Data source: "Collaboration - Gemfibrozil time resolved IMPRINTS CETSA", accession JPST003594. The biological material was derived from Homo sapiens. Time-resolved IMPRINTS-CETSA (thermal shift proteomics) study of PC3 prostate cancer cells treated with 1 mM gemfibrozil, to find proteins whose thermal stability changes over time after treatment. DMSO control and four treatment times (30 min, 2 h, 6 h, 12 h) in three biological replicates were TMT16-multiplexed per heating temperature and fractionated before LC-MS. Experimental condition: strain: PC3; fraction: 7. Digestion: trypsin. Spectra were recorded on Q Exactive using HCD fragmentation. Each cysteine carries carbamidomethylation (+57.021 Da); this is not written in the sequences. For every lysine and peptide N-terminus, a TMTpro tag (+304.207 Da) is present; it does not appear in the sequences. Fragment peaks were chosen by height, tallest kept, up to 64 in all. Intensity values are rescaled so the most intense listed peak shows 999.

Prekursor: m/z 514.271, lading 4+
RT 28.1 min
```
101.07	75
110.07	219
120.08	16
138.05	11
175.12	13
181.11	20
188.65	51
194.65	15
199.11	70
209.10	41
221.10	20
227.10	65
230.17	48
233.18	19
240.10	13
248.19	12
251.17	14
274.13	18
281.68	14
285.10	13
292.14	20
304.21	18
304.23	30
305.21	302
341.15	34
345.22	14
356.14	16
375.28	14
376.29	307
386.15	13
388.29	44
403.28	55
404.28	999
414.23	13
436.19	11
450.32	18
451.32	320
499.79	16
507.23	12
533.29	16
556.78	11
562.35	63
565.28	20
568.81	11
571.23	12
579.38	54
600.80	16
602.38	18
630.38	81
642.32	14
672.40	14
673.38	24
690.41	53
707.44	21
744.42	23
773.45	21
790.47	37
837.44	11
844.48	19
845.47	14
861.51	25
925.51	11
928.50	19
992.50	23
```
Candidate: VPENTM(ox)HAM(ox)QQK
Estimated probability: 99%
Modifications: oxidation on M6 and oxidation on M9
Chemical formula: C74[13C]14H146N20[15N]4O27S2
Intensity explained: 82%
Cleavages seen: 10 of 11
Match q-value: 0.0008
Source protein: Alpha-actinin-1 (ACTN1, P12814)
Location: 301-312
Measured neutral mass: 2053.055 Da
Stretches of unproven order: P2-E3
Peak labels: 101.07 is imm(Q) | 110.07 is imm(H) | 181.11 is internal-HA-CO | 199.11 is internal-PE-CO | 209.10 is internal-HA | 227.10 is internal-PE | 281.68 is y2-NH3^2+ | 285.10 is internal-M(ox)H | 305.21 is intact tag | 341.15 is internal-PEN | 356.14 is internal-M(ox)HA | 376.29 is a1 | 386.15 is internal-TM(ox)H | 404.28 is b1 | 451.32 is y1 | 556.78 is b7-NH3^2+ | 562.35 is y2-NH3 | 565.28 is b7^2+ | 579.38 is y2 | 600.80 is b8^2+ | 602.38 is a3 | 630.38 is b3 | 690.41 is y3-NH3 | 707.44 is y3 | 744.42 is b4 | 790.47 is y4-CH4SO | 837.44 is y4-NH3 | 845.47 is b5 | 861.51 is y5-CH4SO | 925.51 is y5 | 928.50 is b6-CH4SO | 992.50 is b6